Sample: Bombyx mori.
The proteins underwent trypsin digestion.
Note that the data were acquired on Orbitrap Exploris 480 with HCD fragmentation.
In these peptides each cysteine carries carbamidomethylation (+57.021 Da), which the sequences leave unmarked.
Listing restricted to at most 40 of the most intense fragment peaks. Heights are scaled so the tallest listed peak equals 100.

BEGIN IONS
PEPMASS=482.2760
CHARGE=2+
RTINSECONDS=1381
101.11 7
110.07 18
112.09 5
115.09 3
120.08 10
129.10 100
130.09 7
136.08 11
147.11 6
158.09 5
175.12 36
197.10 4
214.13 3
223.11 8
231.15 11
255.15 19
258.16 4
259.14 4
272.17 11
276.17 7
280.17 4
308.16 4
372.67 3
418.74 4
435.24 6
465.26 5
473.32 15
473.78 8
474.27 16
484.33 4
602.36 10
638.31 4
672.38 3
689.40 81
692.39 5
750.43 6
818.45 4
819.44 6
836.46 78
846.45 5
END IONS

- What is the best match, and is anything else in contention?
    GRHELVPR | 90%

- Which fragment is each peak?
  y1+ at 175.12 | y2+ at 272.17 | y4+ at 484.33 | y6+ at 750.43 | b2+ at 214.13 | b6+ at 692.39 | y1-NH3+ at 158.09 | y2-NH3+ at 255.15 | b2-NH3+ at 197.10 | Imm-H at 110.07 | Imm-R-NH3 at 112.09

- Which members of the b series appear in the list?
  b2 and b6.

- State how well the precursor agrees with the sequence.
  The calculated m/z is 482.2778, so the error is -3.7 ppm.